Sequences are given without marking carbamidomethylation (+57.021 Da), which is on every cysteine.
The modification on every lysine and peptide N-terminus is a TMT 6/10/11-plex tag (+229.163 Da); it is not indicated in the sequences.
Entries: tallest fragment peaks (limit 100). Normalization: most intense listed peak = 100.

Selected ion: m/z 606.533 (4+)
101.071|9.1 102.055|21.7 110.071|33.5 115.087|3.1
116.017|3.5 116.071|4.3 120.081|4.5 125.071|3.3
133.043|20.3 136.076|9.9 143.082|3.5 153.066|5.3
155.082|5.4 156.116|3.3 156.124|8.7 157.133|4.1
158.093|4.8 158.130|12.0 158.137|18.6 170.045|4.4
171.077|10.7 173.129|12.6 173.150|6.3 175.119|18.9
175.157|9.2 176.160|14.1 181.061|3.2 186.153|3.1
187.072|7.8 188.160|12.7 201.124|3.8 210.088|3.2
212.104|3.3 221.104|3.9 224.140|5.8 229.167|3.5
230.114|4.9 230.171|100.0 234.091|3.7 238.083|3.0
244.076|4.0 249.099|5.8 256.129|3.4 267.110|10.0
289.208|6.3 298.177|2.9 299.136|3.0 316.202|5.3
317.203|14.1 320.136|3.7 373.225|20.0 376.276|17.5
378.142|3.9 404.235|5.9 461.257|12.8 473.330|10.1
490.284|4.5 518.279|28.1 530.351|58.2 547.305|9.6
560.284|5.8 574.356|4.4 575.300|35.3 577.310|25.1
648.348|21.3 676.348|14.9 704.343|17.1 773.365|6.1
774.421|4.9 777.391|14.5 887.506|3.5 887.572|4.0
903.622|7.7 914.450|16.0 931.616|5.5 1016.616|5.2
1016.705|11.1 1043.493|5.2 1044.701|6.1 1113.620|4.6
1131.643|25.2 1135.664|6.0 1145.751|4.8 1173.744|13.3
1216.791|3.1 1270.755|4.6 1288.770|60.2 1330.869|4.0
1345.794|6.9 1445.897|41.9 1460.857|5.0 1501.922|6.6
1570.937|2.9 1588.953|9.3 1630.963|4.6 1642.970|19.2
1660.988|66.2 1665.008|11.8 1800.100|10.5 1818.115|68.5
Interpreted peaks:
101.071 Imm-Q
102.055 Imm-E
110.071 Imm-H
120.081 Imm-F
133.043 Imm-C(cam)
158.093 y1-NH3+
175.119 y1+
230.171 whole tag
256.129 int. PGT
289.208 a1+
317.203 b1+
404.235 b2+
461.257 b3+
490.284 a4+
518.279 b4+
547.305 a5+
560.284 y5-NH3+
575.300 b5+
577.310 y5+
648.348 y6+
676.348 a6+
704.343 b6+
777.391 y7+
914.450 y8+
1043.493 y9+
Sequences that fit: {"SSGGGECTVSTQEHEAPGTFR": "99%"}
PTMs: only the fixed ones
Elemental formula: C96[13C]4H156N29[15N]O38S
Calculated mass: 2422.1022 Da
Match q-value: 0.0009
From protein: E3 ubiquitin-protein ligase DTX3L (DTX3L, Q8TDB6)
Taxon: Homo sapiens

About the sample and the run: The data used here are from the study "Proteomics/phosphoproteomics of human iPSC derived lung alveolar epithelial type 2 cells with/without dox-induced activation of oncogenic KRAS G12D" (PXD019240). Source organism: Homo sapiens. The sample: strain: iPSC line with NKX2-1 GFP and SFTPC tdTomato reporters; material: iPSC-derived alveolar epithelial type 2 cells; genotype: doxycycline-inducible KRAS G12D in AAVS1; extract: whole proteome; tmt mix: doxycycline vs vehicle. The proteins underwent trypsin digestion. Analysis was carried out on Q Exactive HF-X. Multiply charged fragments may be listed at their singly charged m/z, since the data were charge-deconvoluted.